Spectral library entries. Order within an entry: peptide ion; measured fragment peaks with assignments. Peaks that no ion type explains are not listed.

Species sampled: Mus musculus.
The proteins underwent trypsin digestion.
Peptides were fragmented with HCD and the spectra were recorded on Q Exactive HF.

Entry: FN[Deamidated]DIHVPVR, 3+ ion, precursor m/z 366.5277
120.081 (I=100) <immonium F>
158.092 (I=5) <y1-NH3>
169.133 (I=5) <int VP-CO>
175.118 (I=30) <y1>
197.128 (I=6) <int VP>
203.065 (I=2) <int N[Deamidated]D-CO>
209.139 (I=11) <int HV-CO>
223.155 (I=2) <int IH-CO>
231.060 (I=3) <int N[Deamidated]D>
235.108 (I=3) <a2>
237.134 (I=7) <int HV>
251.149 (I=6) <int IH>
257.160 (I=2) <y2-NH3>
263.102 (I=2) <b2>
274.186 (I=3) <y2>
304.187 (I=10) <y5(2+)>
350.217 (I=2) <int IHV>
353.229 (I=3) <y3-H2O>
354.212 (I=7) <y3-NH3>
360.729 (I=2) <y6(2+)>
371.239 (I=44) <y3>
378.128 (I=3) <b3>
453.275 (I=1) <y4-NH3>
470.307 (I=26) <y4>
475.754 (I=1) <y8(2+)>
481.202 (I=7) <int N[Deamidated]DIH>
607.365 (I=17) <y5>
720.445 (I=1) <y6>
Reliability: 99%